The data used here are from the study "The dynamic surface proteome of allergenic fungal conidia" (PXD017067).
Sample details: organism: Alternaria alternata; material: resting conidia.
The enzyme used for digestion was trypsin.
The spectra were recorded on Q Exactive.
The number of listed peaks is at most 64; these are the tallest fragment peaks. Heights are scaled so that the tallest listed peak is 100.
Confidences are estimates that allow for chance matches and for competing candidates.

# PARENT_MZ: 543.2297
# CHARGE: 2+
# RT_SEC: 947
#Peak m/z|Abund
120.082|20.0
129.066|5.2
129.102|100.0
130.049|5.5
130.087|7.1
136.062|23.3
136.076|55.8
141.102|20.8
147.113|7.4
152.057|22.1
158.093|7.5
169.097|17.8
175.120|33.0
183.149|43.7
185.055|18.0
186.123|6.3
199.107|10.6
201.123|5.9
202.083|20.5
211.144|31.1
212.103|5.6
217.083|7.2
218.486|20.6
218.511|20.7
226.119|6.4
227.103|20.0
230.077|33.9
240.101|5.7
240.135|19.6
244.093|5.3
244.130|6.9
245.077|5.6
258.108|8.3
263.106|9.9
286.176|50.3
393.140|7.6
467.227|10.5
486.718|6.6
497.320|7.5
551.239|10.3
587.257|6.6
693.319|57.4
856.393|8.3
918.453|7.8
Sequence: NDYPEYER [95%]
PTMs: none
Monoisotopic mass: 1084.4462 Da
Bonds covered: 4 of 7
Neutral mass: 1084.445 Da
Termini: one end was not made by the enzyme
Stretches of unproven order: N1-D2, P4-E5, Y6-E7
Identified fragments: y5+ 693.319, imm(Y) 136.076, b2+ 230.077, y1+ 175.120, a2+ 202.083, y3+ 467.227, y6+ 856.393, b3+ 393.140, y1-NH3+ 158.093